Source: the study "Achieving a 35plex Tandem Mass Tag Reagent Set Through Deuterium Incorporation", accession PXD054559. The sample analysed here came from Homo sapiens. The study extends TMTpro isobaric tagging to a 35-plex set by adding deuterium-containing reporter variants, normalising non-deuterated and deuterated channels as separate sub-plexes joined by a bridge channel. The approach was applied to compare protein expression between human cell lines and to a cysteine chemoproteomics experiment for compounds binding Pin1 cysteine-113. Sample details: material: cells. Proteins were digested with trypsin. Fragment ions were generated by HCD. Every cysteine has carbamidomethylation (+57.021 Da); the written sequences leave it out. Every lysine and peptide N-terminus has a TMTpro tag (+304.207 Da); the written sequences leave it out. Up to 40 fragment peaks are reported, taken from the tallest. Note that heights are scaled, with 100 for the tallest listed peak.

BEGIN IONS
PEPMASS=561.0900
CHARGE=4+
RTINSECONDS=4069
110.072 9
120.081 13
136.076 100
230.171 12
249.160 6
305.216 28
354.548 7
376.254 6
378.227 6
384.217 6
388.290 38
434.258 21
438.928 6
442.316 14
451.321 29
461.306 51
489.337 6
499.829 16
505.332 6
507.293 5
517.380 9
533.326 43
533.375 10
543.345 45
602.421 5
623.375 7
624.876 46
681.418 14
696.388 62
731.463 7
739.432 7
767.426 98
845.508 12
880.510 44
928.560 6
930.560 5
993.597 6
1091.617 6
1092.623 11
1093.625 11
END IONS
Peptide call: EVYALLYSDKK 99%
Elemental formula: C86[13C]21H172N16[15N]6O28
Theoretical neutral mass: 2240.3238 Da
Precursor error: +3.2 ppm
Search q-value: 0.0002
From protein: DNA methyltransferase 1-associated protein 1 (DMAP1, Q9NPF5)
Assignments: y1 at 451.321 | y2^2 at 442.316 | y3^2 at 499.829 | y4^2 at 543.345 | y5^2 at 624.876 | y6^2 at 681.418 | b1 at 434.258 | b2 at 533.326 | b3 at 696.388 | b4 at 767.426 | b5 at 880.510 | b6 at 993.597 | a2 at 505.332 | a4 at 739.432 | imm(Y) at 136.076 | intact tag at 305.216